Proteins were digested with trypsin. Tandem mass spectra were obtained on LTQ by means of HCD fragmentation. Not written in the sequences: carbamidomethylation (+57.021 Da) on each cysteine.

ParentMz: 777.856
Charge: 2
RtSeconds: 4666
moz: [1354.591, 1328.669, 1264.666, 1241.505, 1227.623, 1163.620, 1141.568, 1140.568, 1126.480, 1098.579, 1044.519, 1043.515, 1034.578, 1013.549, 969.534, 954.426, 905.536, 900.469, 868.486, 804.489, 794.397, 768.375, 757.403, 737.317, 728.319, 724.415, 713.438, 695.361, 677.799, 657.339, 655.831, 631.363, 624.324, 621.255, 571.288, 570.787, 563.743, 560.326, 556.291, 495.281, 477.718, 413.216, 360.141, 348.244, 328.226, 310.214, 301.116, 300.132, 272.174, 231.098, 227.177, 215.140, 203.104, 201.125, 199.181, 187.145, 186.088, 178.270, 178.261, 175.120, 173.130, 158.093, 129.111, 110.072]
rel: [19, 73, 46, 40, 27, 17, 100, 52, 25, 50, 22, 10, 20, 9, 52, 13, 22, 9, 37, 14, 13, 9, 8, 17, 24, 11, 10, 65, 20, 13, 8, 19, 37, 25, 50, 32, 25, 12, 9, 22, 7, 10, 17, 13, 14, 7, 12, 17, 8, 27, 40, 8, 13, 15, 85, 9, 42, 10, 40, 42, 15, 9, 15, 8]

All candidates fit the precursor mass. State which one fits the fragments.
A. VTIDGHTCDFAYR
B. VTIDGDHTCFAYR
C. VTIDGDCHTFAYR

Answer: C (VTIDGDCHTFAYR). Ion matches (b and y): 10 for A, 12 for B and 14 for C.

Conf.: 0.99
Assigned peaks:
110.072  imm H
158.093  y1-NH3
173.130  a2
175.120  y1
201.125  b2
477.718  y7++
556.291  y4
563.743  y9++
621.255  y10++
657.339  y5
677.799  y11++
728.319  y12++
794.397  y6
954.426  y7
1126.480  y9
1241.505  y10
1354.591  y11